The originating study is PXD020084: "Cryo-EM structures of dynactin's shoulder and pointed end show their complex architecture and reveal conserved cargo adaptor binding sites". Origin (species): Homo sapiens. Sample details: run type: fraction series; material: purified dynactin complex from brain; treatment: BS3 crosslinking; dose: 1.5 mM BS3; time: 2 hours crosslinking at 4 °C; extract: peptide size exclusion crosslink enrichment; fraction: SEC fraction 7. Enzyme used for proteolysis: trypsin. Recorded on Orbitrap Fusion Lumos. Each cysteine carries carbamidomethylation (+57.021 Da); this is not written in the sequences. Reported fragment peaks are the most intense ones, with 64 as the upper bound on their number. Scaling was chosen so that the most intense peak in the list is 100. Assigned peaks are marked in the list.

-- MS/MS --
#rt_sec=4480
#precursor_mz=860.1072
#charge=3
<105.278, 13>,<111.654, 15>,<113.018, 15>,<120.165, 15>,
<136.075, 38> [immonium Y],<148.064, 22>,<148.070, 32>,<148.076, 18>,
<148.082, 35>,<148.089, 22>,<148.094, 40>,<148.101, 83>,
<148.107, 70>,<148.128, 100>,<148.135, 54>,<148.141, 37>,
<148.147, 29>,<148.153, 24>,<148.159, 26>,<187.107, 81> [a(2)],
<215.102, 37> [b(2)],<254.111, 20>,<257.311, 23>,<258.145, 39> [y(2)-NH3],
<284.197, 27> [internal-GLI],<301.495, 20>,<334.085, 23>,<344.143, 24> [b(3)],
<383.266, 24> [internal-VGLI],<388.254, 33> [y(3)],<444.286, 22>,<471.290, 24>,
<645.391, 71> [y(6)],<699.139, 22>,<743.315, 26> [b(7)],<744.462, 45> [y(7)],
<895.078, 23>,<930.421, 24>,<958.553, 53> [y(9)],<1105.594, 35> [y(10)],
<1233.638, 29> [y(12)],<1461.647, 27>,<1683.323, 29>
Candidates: {"DVEENVGLIVYNGAM[Oxidation]VDVGSLLQK": "highly likely"}
Modifications: oxidation on M15
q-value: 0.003
Taxon: Homo sapiens
Measured neutral mass: 2577.300 Da